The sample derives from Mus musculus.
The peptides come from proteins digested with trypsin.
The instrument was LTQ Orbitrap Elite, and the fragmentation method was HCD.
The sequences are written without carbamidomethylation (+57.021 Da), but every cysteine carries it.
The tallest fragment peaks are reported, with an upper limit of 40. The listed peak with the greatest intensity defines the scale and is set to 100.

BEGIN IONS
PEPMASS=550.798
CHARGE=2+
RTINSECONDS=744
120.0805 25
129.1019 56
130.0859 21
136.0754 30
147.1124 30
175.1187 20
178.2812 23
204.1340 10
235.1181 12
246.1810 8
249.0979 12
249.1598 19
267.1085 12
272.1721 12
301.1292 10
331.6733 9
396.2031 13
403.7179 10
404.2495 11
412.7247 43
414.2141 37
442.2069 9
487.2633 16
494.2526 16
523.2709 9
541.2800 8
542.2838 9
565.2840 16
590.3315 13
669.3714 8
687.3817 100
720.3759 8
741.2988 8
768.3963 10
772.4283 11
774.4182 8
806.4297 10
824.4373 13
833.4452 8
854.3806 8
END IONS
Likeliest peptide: IYHPWGTVK
Conf.: near certain, 99%
PTMs: none
Calculated mass: 1099.5815 Da
Explained intensity: 68%
Bonds covered: 7 of 8
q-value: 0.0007
From protein: E3 ubiquitin-protein ligase Trim36 (Trim36, Q80WG7)
Location: 185-193
Species: Mus musculus
Peak identities: 129.1019 is y1-H2O; 130.0859 is y1-NH3; 136.0754 is imm Y; 147.1124 is y1; 235.1181 is internal HP; 246.1810 is y2; 249.1598 is a2; 301.1292 is internal YH; 396.2031 is b3-H2O; 403.7179 is y7-H2O++; 404.2495 is y4; 412.7247 is y7++; 414.2141 is b3; 442.2069 is internal PWGT; 494.2526 is y8++; 541.2800 is internal PWGTV; 542.2838 is precursor-NH3++; 590.3315 is y5; 669.3714 is y6-H2O; 687.3817 is y6; 806.4297 is y7-H2O; 824.4373 is y7